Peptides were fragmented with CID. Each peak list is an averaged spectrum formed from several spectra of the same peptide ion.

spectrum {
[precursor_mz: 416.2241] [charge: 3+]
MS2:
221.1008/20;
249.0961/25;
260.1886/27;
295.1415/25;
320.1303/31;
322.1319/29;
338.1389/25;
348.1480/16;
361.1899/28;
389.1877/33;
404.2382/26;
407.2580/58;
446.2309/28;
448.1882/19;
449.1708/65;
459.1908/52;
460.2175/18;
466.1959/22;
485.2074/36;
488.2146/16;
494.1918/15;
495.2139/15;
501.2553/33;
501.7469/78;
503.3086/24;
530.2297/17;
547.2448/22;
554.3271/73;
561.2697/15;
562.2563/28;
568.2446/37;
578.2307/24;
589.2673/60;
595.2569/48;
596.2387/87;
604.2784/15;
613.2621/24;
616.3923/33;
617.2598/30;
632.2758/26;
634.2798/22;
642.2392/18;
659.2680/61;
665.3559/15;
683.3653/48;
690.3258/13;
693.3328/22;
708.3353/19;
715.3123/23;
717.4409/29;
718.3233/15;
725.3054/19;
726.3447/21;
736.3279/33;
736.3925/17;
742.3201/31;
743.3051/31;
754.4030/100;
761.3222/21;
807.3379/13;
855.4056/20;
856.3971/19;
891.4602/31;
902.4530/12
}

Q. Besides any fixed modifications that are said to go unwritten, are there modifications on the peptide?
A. No modification to report.

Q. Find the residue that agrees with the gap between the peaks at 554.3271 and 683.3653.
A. The peaks are 129.0382 apart, matching glutamate (E) with residue mass 129.0426.

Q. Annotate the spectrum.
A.
260.19	y(2) +LK
407.26	y(3) +F
554.33	y(4) +F
683.37	y(5) +E
754.40	y(6) +A
891.46	y(7) +H
446.23	y(7)^2
693.33	b(6)
665.36	y(5)-18
736.39	y(6)-18
501.26	y(8)-18^2
501.75	y(8)-17^2
547.24	b(5)-17
320.13	internal-HAE-18
338.14	internal-HAE
348.15	internal-AEF
466.20	internal-QHAE
485.21	internal-HAEF
495.21	internal-AEFF

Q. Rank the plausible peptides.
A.
- NLQHAEFFLK (confident)

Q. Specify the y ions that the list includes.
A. y2, y3, y4, y5, y6 and y7.

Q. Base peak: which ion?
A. The peak at m/z 754.4030 is the ion y(6), which here means the last 6 residues (AEFFLK), charge 1+.